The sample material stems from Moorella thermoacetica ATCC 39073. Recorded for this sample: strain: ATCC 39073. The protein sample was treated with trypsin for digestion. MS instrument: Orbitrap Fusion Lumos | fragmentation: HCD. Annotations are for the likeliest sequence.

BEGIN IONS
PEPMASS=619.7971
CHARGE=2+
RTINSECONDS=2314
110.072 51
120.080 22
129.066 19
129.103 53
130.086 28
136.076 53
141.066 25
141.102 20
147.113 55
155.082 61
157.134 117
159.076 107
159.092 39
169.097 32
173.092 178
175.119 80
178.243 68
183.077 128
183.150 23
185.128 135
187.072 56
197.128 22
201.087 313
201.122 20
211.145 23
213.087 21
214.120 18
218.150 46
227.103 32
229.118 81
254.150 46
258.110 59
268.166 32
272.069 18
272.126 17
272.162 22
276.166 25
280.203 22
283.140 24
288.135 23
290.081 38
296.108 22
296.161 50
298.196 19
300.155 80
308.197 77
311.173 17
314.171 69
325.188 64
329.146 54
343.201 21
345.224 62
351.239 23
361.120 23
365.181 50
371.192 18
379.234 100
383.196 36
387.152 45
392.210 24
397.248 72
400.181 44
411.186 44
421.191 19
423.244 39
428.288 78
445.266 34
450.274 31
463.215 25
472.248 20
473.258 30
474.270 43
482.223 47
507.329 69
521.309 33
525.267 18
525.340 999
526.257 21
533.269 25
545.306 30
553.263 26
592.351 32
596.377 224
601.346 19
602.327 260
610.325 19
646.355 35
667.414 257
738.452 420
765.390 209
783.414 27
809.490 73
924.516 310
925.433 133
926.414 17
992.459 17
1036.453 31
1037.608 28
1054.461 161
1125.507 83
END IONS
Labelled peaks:
y1	175.119
y3	345.224
y4	474.270
y5	545.306
y6	602.327
y7	765.390
y7^2	383.196
y8	925.433
y8^2	463.215
y9	1054.461
y10	1125.507
b2	185.128
b3	314.171
y9-18	1036.453
b3-18	296.161
a2	157.134
int. GAE	258.110
int. EGL	300.155
int. AEC[+57.0215]	361.120
int. AEGL	371.192
imm. Y	136.076
ID: LAEC[+57.0215]YGAEGLR
Est. probability: 0.99
Alternative assignments: none
Modified residues: carbamidomethylation on C4 | Explained intensity: 24% | Bonds covered: 9 of 10 | Stretches of unproven order: G9-L10
Looks chimeric with: EALDAAAAPPIAK/2 at m/z 619.34, with y1 147.113, b2 201.087, y2 218.150, y4 428.288, y5 525.340, y6 596.377, y7 667.414, y8 738.452, y9 809.490, y10 924.516, y11 1037.608